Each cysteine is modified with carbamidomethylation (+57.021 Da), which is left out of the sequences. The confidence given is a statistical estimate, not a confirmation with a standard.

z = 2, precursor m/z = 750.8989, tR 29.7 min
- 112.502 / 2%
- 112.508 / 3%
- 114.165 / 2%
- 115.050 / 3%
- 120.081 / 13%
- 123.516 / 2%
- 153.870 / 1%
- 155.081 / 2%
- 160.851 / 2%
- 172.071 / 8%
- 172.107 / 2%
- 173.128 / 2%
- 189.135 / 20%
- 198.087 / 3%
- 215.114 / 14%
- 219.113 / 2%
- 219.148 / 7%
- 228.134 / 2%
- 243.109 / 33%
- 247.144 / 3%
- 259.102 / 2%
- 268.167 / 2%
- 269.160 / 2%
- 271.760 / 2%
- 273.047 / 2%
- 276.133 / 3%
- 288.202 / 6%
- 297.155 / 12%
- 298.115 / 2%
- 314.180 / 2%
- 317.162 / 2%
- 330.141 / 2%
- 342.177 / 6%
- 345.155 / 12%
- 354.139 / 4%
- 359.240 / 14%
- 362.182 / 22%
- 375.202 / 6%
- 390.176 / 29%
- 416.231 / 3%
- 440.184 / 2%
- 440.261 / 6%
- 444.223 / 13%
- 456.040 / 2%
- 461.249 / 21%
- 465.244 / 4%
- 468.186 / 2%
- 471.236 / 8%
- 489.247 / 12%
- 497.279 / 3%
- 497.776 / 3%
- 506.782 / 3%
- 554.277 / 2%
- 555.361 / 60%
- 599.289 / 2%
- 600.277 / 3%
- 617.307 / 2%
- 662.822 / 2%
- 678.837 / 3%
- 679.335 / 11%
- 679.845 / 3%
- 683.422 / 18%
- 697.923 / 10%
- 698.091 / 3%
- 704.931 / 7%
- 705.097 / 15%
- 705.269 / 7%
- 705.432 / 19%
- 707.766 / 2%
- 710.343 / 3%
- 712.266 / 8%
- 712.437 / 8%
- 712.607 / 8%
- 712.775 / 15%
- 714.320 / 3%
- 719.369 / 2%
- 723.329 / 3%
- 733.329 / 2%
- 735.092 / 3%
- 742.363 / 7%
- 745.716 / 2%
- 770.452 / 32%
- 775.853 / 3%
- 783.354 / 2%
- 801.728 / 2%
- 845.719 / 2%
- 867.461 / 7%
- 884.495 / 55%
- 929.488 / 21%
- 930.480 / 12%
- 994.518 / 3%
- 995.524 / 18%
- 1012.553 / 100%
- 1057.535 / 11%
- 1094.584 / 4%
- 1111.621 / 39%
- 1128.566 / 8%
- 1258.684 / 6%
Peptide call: GGGAFVQNSQPVAVR[Methyl], probability 99%
Mods: methylation on R15
Elemental formula: C65H105N21O20
Error: -0.8 ppm
Explained intensity: 66%
Bonds covered: 12 of 14
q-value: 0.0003
Order not fixed by the main ion series: P11-V12
What each peak is: 189.14: y1, 288.20: y2, 359.24: y3, 555.36: y5, 683.42: y6, 770.45: y7, 884.50: y8, 1012.55: y9, 506.78: y9^2, 1111.62: y10, 1258.68: y11, 115.05: b2, 172.07: b3, 243.11: b4, 390.18: b5, 489.25: b6, 617.31: b7, 172.11: y1-NH3, 867.46: y8-NH3, 995.52: y9-NH3, 497.78: y9-H2O^2, 471.24: b6-H2O, 599.29: b7-H2O, 600.28: b7-NH3, 714.32: b8-NH3, 215.11: a4, 362.18: a5, 461.25: a6, 219.11: internal-AF, 219.15: internal-FV-CO, 228.13: internal-VQ, 247.14: internal-FV, 268.17: internal-PVA, 276.13: internal-GAF, 330.14: internal-QNS, 342.18: internal-VQN, 375.20: internal-FVQ, 120.08: imm(F)

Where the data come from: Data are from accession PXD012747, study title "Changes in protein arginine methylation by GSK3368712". Sample origin: Homo sapiens. Digest: trypsin. Fragmentation method: HCD.